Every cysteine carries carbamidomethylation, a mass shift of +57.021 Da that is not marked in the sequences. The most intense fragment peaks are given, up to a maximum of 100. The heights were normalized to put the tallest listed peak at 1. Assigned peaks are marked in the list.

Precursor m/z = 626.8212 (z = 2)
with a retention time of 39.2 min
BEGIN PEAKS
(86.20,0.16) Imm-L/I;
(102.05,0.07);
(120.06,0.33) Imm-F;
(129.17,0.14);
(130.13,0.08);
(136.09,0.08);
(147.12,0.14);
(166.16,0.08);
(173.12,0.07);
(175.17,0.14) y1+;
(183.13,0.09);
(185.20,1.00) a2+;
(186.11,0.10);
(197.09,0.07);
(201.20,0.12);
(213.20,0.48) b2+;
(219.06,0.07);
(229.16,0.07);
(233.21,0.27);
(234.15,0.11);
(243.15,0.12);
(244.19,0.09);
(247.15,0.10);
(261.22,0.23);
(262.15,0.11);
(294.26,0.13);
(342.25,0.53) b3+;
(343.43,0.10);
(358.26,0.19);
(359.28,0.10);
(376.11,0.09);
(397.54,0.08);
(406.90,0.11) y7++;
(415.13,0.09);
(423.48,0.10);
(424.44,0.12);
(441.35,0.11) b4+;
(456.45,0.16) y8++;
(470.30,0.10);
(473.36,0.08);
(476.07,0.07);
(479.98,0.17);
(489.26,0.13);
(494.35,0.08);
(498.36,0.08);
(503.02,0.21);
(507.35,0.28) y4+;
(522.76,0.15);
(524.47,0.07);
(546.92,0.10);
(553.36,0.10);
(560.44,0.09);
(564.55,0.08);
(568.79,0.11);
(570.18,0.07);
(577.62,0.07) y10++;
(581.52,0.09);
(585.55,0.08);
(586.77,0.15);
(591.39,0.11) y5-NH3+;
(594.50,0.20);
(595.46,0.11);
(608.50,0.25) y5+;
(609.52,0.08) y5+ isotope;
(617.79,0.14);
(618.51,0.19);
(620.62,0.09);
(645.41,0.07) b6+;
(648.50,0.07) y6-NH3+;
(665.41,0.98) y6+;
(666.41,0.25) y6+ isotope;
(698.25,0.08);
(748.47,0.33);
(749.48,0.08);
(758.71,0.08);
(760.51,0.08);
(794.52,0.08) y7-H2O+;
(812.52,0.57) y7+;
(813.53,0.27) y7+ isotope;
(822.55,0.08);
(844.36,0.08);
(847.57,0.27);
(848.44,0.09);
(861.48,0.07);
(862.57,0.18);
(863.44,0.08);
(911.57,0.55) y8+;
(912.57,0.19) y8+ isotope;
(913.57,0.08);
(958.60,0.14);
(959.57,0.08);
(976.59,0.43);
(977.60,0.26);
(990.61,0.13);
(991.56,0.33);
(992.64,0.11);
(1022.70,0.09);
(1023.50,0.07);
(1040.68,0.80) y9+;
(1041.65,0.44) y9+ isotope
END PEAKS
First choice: VIEVM[Oxidation]GTGFQR
P(correct): 0.99
Modified residues: oxidation on M5
Formula: C54H89N15O17S
Calculated monoisotopic mass: 1251.6282 Da
Share of listed intensity explained: 47%
Bond coverage: 8 of 10
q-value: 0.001
Residues the ladder does not order: G8-Q10

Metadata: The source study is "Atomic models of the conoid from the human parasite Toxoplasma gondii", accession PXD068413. In terms of species, the sample is from Toxoplasma gondii. Digest: trypsin. Instrument of acquisition: Orbitrap Eclipse. The fragment scans are low resolution (about ±0.5 m/z).